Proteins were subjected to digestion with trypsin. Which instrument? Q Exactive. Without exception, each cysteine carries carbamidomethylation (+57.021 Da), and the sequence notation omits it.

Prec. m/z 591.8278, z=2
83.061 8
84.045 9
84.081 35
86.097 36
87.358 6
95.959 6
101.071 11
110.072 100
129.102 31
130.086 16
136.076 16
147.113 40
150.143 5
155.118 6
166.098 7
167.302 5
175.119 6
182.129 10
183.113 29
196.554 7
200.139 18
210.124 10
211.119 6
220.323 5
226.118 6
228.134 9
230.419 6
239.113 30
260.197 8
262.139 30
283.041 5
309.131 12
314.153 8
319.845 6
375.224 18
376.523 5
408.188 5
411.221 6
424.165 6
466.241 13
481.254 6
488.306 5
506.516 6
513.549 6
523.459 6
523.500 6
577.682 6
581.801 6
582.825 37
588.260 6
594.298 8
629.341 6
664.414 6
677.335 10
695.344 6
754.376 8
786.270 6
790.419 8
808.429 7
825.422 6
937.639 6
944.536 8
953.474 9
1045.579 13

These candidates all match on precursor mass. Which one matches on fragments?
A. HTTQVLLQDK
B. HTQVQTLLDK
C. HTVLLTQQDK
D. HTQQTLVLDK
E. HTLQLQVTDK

Choice B, HTQVQTLLDK. Match counts for b and y ions: 5 for A, 11 for B, 5 for C, 7 for D and 5 for E.

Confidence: almost certain
Matched peaks: y1+ at 147.113 | y2+ at 262.139 | y3+ at 375.224 | y4+ at 488.306 | y8+ at 944.536 | y9+ at 1045.579 | b2+ at 239.113 | b4+ at 466.241 | b5+ at 594.298 | b6+ at 695.344 | b7+ at 808.429 | y1-H2O+ at 129.102 | y1-NH3+ at 130.086 | b6-H2O+ at 677.335 | b7-H2O+ at 790.419 | a2+ at 211.119 | p-H2O++ at 582.825 | internal QV-CO at 200.139 | internal QV at 228.134 | Imm-Q-NH3 at 84.045 | Imm-K-NH3 at 84.081 | Imm-L/I at 86.097 | Imm-Q at 101.071 | Imm-H at 110.072